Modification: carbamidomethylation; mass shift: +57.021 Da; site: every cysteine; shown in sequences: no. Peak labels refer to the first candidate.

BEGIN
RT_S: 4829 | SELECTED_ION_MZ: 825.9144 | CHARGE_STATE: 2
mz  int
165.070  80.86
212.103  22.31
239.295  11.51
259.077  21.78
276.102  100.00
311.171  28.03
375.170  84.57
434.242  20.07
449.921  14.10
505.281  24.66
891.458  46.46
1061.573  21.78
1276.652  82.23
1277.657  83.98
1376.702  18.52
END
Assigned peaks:
- 434.242: y4
- 505.281: y5 +A
- 891.458: y9
- 1061.573: y11 +GI
- 1276.652: y14 +SGA
- 276.102: b2 +M(ox)Q
- 375.170: b3 +V
- 212.103: b2-CH4SO
- 259.077: b2-NH3
- 311.171: b3-CH4SO
- 1277.657: y14 M+1
Possible sequences:
#1 M(ox)QVSGAGIGETVAGVMK, probability 90%
Modifications: oxidation on M1
Elemental formula: C68H119N19O24S2
Error: +1.6 ppm
Backbone bonds with an ion: 6 of 16
Protein: Mitochondrial carrier protein (THAPSDRAFT_21069, B8BSF4)
Observed mass: 1649.814 Da
Order taken from the database: M1-Q2, S4-A6, G7-I8, G9-V12, G14-K17

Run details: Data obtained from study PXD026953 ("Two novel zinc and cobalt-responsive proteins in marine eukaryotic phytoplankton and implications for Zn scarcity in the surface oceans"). The sample: organism: Thalassiosira pseudonana; strain: CCMP1335; material: whole cells; treatment: cobalt added (no zinc); time: log phase; medium: EDTA-buffered trace metal seawater medium. The protease used was trypsin. Instrument: Q Exactive.